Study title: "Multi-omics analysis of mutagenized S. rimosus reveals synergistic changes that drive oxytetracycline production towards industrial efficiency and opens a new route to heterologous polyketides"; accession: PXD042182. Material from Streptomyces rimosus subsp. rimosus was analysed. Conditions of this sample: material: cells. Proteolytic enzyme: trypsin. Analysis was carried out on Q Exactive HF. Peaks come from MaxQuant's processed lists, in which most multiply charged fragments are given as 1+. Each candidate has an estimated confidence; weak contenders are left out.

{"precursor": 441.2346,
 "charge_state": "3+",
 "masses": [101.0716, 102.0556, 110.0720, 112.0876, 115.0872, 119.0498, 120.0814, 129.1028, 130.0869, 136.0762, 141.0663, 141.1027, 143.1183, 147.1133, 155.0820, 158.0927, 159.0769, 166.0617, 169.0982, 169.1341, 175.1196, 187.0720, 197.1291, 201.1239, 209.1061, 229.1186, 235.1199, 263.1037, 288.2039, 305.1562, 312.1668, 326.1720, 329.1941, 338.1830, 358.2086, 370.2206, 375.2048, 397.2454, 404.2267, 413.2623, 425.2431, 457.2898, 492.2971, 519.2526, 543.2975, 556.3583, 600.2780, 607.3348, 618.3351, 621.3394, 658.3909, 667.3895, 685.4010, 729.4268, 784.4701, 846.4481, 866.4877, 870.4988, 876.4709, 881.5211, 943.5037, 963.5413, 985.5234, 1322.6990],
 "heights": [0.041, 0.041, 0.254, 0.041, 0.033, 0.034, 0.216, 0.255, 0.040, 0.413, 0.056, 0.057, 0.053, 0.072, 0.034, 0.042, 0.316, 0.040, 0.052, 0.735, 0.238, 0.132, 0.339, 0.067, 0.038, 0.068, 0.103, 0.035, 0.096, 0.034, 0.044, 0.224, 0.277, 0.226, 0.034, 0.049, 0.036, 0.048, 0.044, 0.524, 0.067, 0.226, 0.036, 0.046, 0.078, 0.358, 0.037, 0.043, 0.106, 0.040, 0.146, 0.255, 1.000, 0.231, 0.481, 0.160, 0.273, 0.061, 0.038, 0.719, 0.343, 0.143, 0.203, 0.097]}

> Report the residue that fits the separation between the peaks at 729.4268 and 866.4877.
The gap equals 137.0609 and corresponds to histidine (H), which has a residue mass of 137.0589.

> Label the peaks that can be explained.
  175.1196 y1
  288.2039 y2
  658.3909 y6
  729.4268 y7
  866.4877 y8
  963.5413 y9
  187.0720 b2
  158.0927 y1-NH3
  159.0769 a2
  102.0556 imm(E)
  110.0720 imm(H)
  112.0876 imm(R-NH3)

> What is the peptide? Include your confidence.
DAATPHAGAIELR
Conf.: 0.99

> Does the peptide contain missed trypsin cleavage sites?
No site was missed.

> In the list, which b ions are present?
b2.

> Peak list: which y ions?
y1, y2, y6, y7, y8 and y9.

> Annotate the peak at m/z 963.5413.
At m/z 963.5413: y9, corresponding to the last 9 residues (PHAGAIELR), charge 1+.